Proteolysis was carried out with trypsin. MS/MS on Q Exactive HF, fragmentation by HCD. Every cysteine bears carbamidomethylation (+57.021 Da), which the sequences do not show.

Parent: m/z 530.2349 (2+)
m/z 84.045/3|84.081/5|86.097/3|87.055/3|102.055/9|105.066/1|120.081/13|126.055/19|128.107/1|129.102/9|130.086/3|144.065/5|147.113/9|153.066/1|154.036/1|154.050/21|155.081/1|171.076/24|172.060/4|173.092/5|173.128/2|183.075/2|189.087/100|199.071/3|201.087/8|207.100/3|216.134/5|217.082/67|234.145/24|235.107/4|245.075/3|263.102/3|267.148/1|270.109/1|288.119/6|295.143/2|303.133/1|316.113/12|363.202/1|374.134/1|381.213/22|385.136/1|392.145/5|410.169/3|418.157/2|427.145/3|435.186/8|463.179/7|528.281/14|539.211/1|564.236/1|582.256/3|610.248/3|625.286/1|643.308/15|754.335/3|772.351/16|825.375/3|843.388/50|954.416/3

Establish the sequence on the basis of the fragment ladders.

The precursor's neutral mass is 1058.455 Da, given m/z 530.2349 and charge 2+.

Take water plus a proton (19.018) as the start and read the y series from the C-terminus:
y1 147.113: +128.095 = K
y2 234.145: +87.032 = S
y3 381.213: +147.068 = F
y4 528.281: +147.068 = F
y5 643.308: +115.027 = D
y6 772.351: +129.043 = E
y7 843.388: +71.037 = A
From the end of the y ladder to the whole peptide (MH+): 216.07 = a gap (could be D + T, or E + S, in either order)

Starting from a proton (1.007), the b series reads from the N-terminus:
b2 217.082: +216.075 = a gap (could be D + T, or E + S, in either order)
b3 288.119: +71.037 = A

Result: <gap 216.075>AEDFFSK, incomplete where a mass is shown.

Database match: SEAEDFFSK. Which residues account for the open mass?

SE accounts for the 216.075 gap (calc. 216.075).
Peptide mass: 1058.456 Da (calculated).

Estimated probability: 99%
Explained peaks:
84.05  imm. E-H2O
84.08  imm. K-NH3
102.06  imm. E
120.08  imm. F
129.10  y1-H2O+
130.09  y1-NH3+
147.11  y1+
173.09  internal EA-CO
183.08  internal EA-H2O
189.09  a2+
199.07  b2-H2O+
201.09  internal EA
216.13  y2-H2O+
217.08  b2+
234.15  y2+
235.11  internal FS
245.08  internal ED
263.10  internal DF
267.15  internal FF-CO
270.11  b3-H2O+
288.12  b3+
295.14  internal FF
316.11  internal AED
363.20  y3-H2O+
374.13  internal EDF-H2O
381.21  y3+
392.15  internal EDF
410.17  internal DFF
463.18  internal AEDF
528.28  y4+
539.21  internal EDFF
643.31  y5+
754.34  y6-H2O+
772.35  y6+
825.38  y7-H2O+
843.39  y7+
954.42  y8-H2O+